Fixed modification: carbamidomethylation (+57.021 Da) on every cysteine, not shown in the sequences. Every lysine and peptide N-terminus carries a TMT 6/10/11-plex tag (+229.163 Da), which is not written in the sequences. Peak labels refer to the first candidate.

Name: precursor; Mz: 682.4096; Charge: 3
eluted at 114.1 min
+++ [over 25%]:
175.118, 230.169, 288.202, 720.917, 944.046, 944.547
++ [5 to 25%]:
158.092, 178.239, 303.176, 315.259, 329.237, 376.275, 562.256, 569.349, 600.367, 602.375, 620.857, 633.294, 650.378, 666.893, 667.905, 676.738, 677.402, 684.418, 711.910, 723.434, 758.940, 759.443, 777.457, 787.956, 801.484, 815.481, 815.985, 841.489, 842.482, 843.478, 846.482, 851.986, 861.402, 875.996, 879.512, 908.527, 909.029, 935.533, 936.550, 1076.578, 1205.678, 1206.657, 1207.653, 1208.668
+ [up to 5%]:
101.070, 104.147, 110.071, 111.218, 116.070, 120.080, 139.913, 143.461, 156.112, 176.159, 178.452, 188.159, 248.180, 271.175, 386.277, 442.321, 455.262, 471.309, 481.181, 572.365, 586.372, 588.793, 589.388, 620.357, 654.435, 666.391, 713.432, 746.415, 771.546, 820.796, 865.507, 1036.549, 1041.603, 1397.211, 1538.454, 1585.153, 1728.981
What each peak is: 288.202 -> y2, 230.169 -> cleaved tag, 175.118 -> y1, 879.512 -> b11(2+), 759.443 -> b9(2+) M+1, 758.940 -> b9(2+), 851.986 -> y12(2+), 815.985 -> b10(2+) M+1, 843.478 -> y12-NH3(2+), 842.482 -> b5, 846.482 -> y7, 815.481 -> b10(2+), 602.375 -> y8(2+), 787.956 -> y11(2+), 676.738 -> p-NH3(3+), 723.434 -> y10(2+), 315.259 -> a1, 158.092 -> y1-NH3, 666.893 -> y9(2+), 713.432 -> b4, 271.175 -> y2-NH3, 666.391 -> y6-NH3, 471.309 -> b2, 101.070 -> immonium Q, 572.365 -> a3
Ranked matches: {"LQELEKYPGIQIR": "99%"}
Chemical formula: C88[13C]8H159N21[15N]2O25
Monoisotopic mass: 2044.2087 Da
Explained intensity: 34%
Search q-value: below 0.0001
Neutral mass: 2044.207 Da
Residues whose order the peaks leave open: Y7-G9

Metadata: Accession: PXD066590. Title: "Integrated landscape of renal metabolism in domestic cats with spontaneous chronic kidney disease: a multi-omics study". This one is from Felis catus. Protein cleavage by trypsin. These spectra were measured on Orbitrap Fusion Lumos.